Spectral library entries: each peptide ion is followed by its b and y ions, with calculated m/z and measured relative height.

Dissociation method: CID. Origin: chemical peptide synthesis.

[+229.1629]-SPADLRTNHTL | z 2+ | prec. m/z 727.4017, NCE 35
<pre>
1. 854.484[10000] <y(7)>
2. 600.319[9600] <b(4)>
3. 1137.601[1899] <y(10)>
4. 661.854[1300] <b(10)^2>
5. 317.202[1200] <b(1)>
6. 611.331[800] <b(9)^2>
7. 713.403[300] <b(5)>
8. 741.400[300] <y(6)>
9. 485.292[200] <b(3)>
10. 542.801[200] <b(8)^2>
11. 569.304[200] <y(10)^2>
12. 585.299[200] <y(5)>
13. 869.504[200] <b(6)>
</pre>

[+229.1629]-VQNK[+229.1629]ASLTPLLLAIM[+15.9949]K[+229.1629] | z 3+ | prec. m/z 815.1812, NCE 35
<pre>
1. 650.903[10000] <b(8)^2>
2. 755.971[9287] <b(10)^2>
3. 904.574[7500] <b(13)^2>
4. 1143.737[6069] <y(8)>
5. 869.056[3928] <b(12)^2>
6. 376.276[3215] <y(1)>
7. 636.395[2856] <y(3)>
8. 707.432[2856] <y(4)>
9. 600.379[2500] <b(7)^2>
10. 572.372[2142] <y(8)^2>
11. 1034.634[2142] <b(15)^2>
12. 523.311[1786] <y(2)>
13. 933.600[1428] <y(6)>
14. 543.837[1071] <b(6)^2>
15. 758.473[1071] <y(12)^2>
16. 820.516[1071] <y(5)>
17. 961.116[1071] <b(14)^2>
18. 1300.799[1071] <b(8)>
19. 457.297[714] <b(2)>
20. 500.321[714] <b(5)^2>
21. 571.340[714] <b(3)>
22. 699.429[714] <b(9)^2>
23. 937.102[714] <y(13)^2>
24. 1058.152[714] <y(15)^2>
25. 1199.751[714] <b(7)>
26. 622.896[357] <y(9)^2>
27. 679.438[357] <y(10)^2>
28. 994.123[357] <y(14)^2>
29. 1046.684[357] <y(7)>
30. 1244.785[357] <y(9)>
</pre>

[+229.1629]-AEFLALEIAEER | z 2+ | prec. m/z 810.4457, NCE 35
<pre>
1. 1003.566[10000] <b(7)>
2. 761.440[7500] <b(5)>
3. 1190.642[6201] <y(10)>
4. 617.325[5601] <y(5)>
5. 930.489[5498] <y(8)>
6. 690.402[5200] <b(4)>
7. 430.250[4700] <b(2)>
8. 874.524[4399] <b(6)>
9. 1316.730[4399] <b(10)>
10. 1116.650[4299] <b(8)>
11. 577.318[4199] <b(3)>
12. 1043.573[3999] <y(9)>
13. 304.162[3799] <y(2)>
14. 1319.684[3701] <y(11)>
15. 1187.687[3000] <b(9)>
16. 859.452[2700] <y(7)>
17. 1445.773[2500] <b(11)>
18. 746.368[2200] <y(6)>
19. 301.207[1400] <b(1)>
20. 504.241[900] <y(4)>
21. 433.204[300] <y(3)>
</pre>

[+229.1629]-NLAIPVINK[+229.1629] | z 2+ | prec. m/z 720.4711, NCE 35
<pre>
1. 799.524[10000] <y(5)>
2. 641.418[7300] <b(4)>
3. 528.334[4199] <b(3)>
4. 912.608[1400] <y(6)>
5. 457.297[1300] <b(2)>
6. 983.645[1300] <y(7)>
7. 490.319[900] <y(2)>
8. 344.213[800] <b(1)>
9. 603.403[700] <y(3)>
10. 1096.729[500] <y(8)>
11. 837.540[400] <b(6)>
12. 376.276[300] <y(1)>
13. 950.624[300] <b(7)>
14. 702.471[200] <y(4)>
15. 1064.667[200] <b(8)>
16. 456.808[100] <y(6)^2>
</pre>

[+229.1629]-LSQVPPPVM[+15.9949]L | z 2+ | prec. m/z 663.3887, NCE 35
<pre>
1. 669.364[10000] <y(6)>
2. 657.413[8501] <b(4)>
3. 558.345[4199] <b(3)>
4. 1047.640[1600] <b(8)>
5. 572.311[1500] <y(5)>
6. 279.137[900] <y(2)>
7. 475.258[800] <y(4)>
8. 754.466[700] <b(5)>
9. 343.254[400] <b(1)>
10. 430.286[200] <b(2)>
11. 768.432[200] <y(7)>
12. 851.519[200] <b(6)>
13. 983.523[200] <y(9)>
</pre>

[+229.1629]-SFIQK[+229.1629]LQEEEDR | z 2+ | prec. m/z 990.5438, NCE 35
<pre>
1. 903.488[10000] <b(11)^2>
2. 1805.969[5298] <b(11)>
3. 1432.856[2400] <b(8)>
4. 577.355[2300] <b(3)>
5. 1062.671[2300] <b(5)>
6. 781.453[1899] <b(9)^2>
7. 1175.755[1899] <b(6)>
8. 1275.674[1899] <y(8)>
9. 548.231[1801] <y(4)>
10. 918.416[1801] <y(7)>
11. 464.271[1700] <b(2)>
12. 1690.942[1700] <b(10)>
13. 716.932[1600] <b(8)^2>
14. 652.411[1300] <b(7)^2>
15. 1561.899[1300] <b(9)>
16. 758.912[1200] <y(10)^2>
17. 832.446[1200] <y(11)^2>
18. 1403.733[1200] <y(9)>
19. 419.188[1000] <y(3)>
20. 705.413[1000] <b(4)>
21. 805.332[1000] <y(6)>
22. 677.274[900] <y(5)>
23. 1303.814[900] <b(7)>
24. 845.974[800] <b(10)^2>
25. 1663.885[800] <y(11)>
26. 1516.817[700] <y(10)>
27. 638.341[600] <y(8)^2>
28. 290.146[500] <y(2)>
29. 317.202[500] <b(1)>
30. 588.381[300] <b(6)^2>
31. 702.370[300] <y(9)^2>
</pre>